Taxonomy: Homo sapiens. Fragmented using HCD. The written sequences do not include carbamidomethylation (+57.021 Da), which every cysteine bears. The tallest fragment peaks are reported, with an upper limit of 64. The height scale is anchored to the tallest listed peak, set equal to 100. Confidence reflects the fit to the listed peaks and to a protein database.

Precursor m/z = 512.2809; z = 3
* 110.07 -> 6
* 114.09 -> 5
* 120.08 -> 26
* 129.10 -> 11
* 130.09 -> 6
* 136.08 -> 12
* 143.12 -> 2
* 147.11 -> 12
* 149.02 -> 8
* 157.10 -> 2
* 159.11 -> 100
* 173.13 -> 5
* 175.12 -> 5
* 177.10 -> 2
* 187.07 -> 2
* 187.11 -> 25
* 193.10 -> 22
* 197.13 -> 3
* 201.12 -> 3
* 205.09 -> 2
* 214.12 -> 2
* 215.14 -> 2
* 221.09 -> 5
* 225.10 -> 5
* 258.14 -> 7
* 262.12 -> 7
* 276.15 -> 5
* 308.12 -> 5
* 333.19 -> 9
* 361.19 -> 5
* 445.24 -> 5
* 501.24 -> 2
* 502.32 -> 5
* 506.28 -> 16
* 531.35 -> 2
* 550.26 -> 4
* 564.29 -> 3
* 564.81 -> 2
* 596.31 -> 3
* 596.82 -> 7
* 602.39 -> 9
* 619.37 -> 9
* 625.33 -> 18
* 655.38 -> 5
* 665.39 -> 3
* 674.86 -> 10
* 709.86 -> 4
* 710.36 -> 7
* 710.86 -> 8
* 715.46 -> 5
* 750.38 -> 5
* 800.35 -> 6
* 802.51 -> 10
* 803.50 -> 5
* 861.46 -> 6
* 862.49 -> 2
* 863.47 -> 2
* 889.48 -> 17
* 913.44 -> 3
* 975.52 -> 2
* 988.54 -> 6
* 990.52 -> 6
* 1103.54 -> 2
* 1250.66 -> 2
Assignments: 147.11 is y1, 276.15 is y2, 502.32 is y4, 665.39 is y5, 333.19 is y5²⁺, 889.48 is y7, 445.24 is y7²⁺, 988.54 is y8, 596.82 is y10²⁺, 625.33 is y11²⁺, 674.86 is y12²⁺, 187.11 is b2, 129.10 is y1-H2O, 130.09 is y1-NH3, 258.14 is y2-H2O, 159.11 is a2, 506.28 is prec-H2O³⁺, 157.10 is internal-VG, 214.12 is internal-VGG, 225.10 is internal-SH, 262.12 is internal-GGF, 361.19 is internal-VGGF, 501.24 is internal-SHYL, 110.07 is imm(H), 120.08 is imm(F), 136.08 is imm(Y)
Suggested sequence: SVVGGFVSHYLLEK
Confidence: firm
Chemical formula: C72H111N17O20
Backbone bonds with an ion: 9 of 13
Protein: Unconventional myosin-VI (MYO6, Q9UM54)
Position in protein: 219-232
Species: Homo sapiens
Observed mass: 1533.821 Da